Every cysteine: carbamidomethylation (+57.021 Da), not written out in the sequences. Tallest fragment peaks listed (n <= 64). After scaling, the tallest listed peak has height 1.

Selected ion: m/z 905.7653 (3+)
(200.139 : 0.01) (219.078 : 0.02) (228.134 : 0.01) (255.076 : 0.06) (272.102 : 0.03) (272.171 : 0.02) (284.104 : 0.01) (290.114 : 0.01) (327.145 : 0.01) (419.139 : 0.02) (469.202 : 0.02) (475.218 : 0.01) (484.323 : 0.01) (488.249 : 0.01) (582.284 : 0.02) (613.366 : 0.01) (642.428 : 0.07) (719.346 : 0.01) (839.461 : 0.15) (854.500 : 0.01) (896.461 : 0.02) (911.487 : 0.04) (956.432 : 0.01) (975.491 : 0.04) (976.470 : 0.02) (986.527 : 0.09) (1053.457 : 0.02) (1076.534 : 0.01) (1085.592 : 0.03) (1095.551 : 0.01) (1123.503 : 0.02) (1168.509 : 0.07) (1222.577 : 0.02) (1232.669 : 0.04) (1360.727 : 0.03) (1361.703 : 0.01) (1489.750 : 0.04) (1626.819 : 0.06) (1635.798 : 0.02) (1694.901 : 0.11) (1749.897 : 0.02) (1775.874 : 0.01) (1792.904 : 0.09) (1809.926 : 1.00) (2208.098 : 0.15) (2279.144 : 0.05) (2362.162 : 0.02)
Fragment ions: 272.171 -> y2; 484.323 -> y4; 613.366 -> y5; 839.461 -> y7; 986.527 -> y8; 1085.592 -> y9; 1232.669 -> y10; 1360.727 -> y11; 1489.750 -> y12; 1626.819 -> y13; 2208.098 -> y18; 2279.144 -> y19; 290.114 -> b2; 1222.577 -> b20 2+; 1095.551 -> y18-H2O 2+; 272.102 -> b2-H2O; 419.139 -> b3-H2O; 469.202 -> int PQDQ; 582.284 -> int PQDQI; 719.346 -> int PQDQIH
Suggested sequence: AW[+31.9898]M[+15.9949]APQDQIHEQFVFPEEVLPR, very likely, 90%
PTMs: dioxidation on W2 and oxidation on M3
Molecular formula: C123H179N31O37S
Intensity explained: 31%
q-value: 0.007
Order not shown by the fragments: A1-W2, P5-I9, P16-E17, V19-L20, P21-R22

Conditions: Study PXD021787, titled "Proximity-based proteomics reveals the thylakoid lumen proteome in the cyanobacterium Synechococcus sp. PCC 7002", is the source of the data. Organisms in this study: Synechococcus sp. and Picosynechococcus sp. PCC 7002. APEX2 proximity labelling was used to map the thylakoid lumen proteome of the cyanobacterium Synechococcus sp. PCC 7002. Biotinylated proteins from cells expressing lumen-targeted PsbU-APEX2 were compared with those from cells expressing cytoplasmic GFP-APEX2 (two independent samples each) by label-free proteomics. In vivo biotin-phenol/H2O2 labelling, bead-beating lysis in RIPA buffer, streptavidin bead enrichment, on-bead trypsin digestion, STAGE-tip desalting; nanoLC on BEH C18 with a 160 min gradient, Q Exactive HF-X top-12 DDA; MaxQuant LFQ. The sample: strain: PCC 7002; material: cells; medium: A+ medium, 37 °C, continuous light; treatment: biotin-phenol 2.5 mM 30 min then H2O2 10 mM 1 min (APEX2 labelling); extract: streptavidin enrichment of biotinylated proteins, on-bead trypsin digest. For digestion, trypsin was used. Run on Q Exactive HF-X. Charge deconvolution was applied to those fragments whose charge was readable.